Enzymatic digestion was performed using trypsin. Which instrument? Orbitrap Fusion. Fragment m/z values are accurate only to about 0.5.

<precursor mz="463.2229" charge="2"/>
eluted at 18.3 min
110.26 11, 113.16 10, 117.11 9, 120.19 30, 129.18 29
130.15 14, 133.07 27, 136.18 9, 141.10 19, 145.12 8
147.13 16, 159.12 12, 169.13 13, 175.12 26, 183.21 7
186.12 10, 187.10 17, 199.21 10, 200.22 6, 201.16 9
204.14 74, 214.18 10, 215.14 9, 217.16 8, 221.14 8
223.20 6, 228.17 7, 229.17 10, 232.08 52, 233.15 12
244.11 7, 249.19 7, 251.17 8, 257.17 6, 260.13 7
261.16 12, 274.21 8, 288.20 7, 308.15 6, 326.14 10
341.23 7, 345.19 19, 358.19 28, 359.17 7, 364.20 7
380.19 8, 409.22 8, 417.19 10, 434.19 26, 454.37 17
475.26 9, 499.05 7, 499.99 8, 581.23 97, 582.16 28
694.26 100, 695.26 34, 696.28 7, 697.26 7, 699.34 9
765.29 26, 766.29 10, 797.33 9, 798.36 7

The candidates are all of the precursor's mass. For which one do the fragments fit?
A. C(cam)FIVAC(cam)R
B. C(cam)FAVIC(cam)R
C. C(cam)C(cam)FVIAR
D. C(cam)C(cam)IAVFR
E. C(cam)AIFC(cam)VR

E

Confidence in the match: 0.99
Peaks accounted for: 120.19 = immonium F, 133.07 = a1, 175.12 = y1, 204.14 = a2, 232.08 = b2, 257.17 = y2-NH3, 274.21 = y2, 345.19 = b3, 417.19 = y3-NH3, 434.19 = y3, 454.37 = parent-H2O^2+, 581.23 = y4, 582.16 = y4 iso1, 694.26 = y5, 695.26 = y5 iso1, 765.29 = y6, 766.29 = y6 iso1